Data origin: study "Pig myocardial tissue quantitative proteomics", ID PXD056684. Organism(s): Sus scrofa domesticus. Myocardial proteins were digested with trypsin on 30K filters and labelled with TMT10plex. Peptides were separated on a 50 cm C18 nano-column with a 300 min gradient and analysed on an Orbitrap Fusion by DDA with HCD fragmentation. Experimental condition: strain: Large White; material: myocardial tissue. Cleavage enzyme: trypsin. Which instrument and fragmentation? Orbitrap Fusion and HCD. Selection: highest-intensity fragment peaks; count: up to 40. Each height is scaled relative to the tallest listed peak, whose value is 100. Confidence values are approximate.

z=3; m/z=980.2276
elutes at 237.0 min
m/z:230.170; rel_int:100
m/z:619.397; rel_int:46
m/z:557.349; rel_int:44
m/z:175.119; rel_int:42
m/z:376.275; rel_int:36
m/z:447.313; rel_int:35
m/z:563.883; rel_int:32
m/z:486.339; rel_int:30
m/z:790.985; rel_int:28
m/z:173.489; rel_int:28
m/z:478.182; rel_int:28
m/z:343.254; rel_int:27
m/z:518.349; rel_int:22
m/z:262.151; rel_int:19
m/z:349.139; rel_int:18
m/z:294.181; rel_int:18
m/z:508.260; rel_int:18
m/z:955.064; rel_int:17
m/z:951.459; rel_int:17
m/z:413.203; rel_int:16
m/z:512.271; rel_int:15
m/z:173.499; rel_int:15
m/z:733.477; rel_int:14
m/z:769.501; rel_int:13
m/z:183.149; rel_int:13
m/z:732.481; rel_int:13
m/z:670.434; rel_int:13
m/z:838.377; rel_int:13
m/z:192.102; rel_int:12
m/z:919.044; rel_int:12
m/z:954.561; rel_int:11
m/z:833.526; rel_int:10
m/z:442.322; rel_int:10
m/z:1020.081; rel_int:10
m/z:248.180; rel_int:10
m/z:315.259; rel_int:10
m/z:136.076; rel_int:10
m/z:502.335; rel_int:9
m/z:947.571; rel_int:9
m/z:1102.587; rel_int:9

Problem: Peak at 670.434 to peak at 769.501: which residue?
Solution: Gap of 99.067 observed, consistent with residue mass 99.068 for valine (V).

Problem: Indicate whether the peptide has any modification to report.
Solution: Affirmative: a TMT 6/10/11-plex tag on the N-terminus and a TMT 6/10/11-plex tag on K6.

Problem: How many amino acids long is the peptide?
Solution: Residues: 22.

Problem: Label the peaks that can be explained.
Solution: 175.119: y1 +R, 486.339: y4 +VVL, 1102.587: y10, 343.254: b1 +(tmt)-L, 442.322: b2 +V, 557.349: b3 +D, 670.434: b4 +I, 769.501: b5 +V, 563.883: b6^2+ +K(tmt), 733.477: b9^2+ +PLE, 790.985: b10^2+ +D, 919.044: b12^2+ +QQ, 954.561: b13^2+ +A, 1020.081: b14^2+ +M, 315.259: a1, 230.170: whole tag, 955.064: b13^2+ isotope

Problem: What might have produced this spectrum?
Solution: (tmt)-LVDIVK(tmt)PLEDQQAMLGEDVVLR - near certain, 99%

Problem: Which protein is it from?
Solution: Obscurin (OBSCN, A0A8W4FKS7), residues 3123 to 3144; it is shared, with other genes numbering 4.

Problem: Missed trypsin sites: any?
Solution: It has none.

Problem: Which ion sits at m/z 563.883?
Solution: The peak at m/z 563.883 is b6^2+: the first 6 residues (LVDIVK), charge 2+.

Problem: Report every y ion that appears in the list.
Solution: y1, y4 and y10.